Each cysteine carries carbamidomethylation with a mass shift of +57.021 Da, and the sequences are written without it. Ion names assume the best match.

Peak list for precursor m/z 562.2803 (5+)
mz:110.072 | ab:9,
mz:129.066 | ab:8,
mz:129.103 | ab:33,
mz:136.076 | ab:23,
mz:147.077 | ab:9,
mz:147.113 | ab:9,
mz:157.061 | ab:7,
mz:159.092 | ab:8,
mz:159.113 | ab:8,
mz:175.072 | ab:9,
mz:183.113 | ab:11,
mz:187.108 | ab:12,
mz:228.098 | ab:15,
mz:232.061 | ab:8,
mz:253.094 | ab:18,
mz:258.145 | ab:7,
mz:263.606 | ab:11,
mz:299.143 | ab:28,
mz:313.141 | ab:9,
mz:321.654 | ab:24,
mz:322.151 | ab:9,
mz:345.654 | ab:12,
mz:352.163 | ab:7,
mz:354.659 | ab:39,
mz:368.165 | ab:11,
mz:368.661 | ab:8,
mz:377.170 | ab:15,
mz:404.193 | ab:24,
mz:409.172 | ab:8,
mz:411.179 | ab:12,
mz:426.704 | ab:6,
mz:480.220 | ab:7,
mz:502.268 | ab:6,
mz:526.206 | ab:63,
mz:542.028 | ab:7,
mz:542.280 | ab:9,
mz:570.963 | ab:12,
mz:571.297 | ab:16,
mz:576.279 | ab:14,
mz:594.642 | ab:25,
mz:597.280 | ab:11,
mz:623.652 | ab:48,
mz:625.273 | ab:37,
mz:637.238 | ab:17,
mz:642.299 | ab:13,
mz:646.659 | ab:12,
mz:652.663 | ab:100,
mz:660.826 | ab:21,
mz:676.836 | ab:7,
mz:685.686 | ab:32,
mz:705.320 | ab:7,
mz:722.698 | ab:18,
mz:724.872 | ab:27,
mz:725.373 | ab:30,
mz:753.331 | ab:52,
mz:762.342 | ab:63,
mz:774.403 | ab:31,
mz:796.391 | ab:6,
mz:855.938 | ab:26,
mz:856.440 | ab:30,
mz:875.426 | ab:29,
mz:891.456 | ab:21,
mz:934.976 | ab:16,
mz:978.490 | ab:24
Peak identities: 147.113 = y1, 576.279 = y4, 705.320 = y5, 762.342 = y6, 875.426 = y7, 502.268 = y8^2, 660.826 = y11^2, 724.872 = y12^2, 774.403 = y13^2, 855.938 = y14^2, 570.963 = y14^3, 891.456 = y15^2, 594.642 = y15^3, 934.976 = y16^2, 623.652 = y16^3, 978.490 = y17^2, 652.663 = y17^3, 685.686 = y18^3, 411.179 = b3, 526.206 = b4, 263.606 = b4^2, 625.273 = b5, 313.141 = b5^2, 753.331 = b6, 377.170 = b6^2, 426.704 = b7^2, 129.103 = y1-H2O, 258.145 = y2-H2O, 368.165 = b6-H2O^2, 597.280 = a5, 147.077 = internal-SS-CO, 157.061 = internal-SS-H2O, 159.113 = internal-VS-CO, 175.072 = internal-SS, 187.108 = internal-VS, 253.094 = internal-HD, 352.163 = internal-HDV, 409.172 = internal-SSAY, 480.220 = internal-HDVQ, 110.072 = imm(H), 136.076 = imm(Y), 159.092 = imm(W), 571.297 = y14^3 13C, 725.373 = y12^2 13C, 856.440 = y14^2 13C
Assignment: SWHDVQVSSAYVKTSEKLGEWNEK (0.99)
Cleavages seen: 17 of 23; Protein's organism: Homo sapiens; Measured neutral mass: 2806.365 Da

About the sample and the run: The sample was prepared from Homo sapiens. The protease used was trypsin. Note that fragmentation was by HCD.